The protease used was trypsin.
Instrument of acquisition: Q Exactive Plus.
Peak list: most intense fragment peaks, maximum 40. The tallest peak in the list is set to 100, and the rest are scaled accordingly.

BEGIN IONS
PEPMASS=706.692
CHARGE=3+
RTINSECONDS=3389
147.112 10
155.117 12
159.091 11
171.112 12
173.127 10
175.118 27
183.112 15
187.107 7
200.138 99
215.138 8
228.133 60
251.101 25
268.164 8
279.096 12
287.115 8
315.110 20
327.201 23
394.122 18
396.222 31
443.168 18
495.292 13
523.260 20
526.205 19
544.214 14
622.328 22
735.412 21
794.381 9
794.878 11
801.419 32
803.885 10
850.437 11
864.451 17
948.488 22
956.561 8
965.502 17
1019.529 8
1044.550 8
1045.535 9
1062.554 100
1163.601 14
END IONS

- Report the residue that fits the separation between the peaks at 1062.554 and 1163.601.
  The peaks are 101.047 apart, matching threonine (T) with residue mass 101.048.

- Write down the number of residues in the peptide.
  19 amino acid residues.

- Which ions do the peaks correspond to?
  y1 = 175.118, y4 = 523.260, y5 = 622.328, y6 = 735.412, y7 = 864.451, y8 = 965.502, y9 = 1062.554, y10 = 1163.601, b2 = 228.133, b3 = 327.201, y9-H2O = 1044.550, y9-NH3 = 1045.535, y14-H2O++ = 794.381, y14-NH3++ = 794.878, b4-H2O = 396.222, b5-H2O = 495.292, a2 = 200.138, int. VS = 187.107, int. PGC(cam) = 315.110, int. PGC(cam)Q = 443.168, int. PGC(cam)QT = 544.214

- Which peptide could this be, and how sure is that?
  NIVSVPGC(cam)QTPTELVNAYR [almost certain, 99%]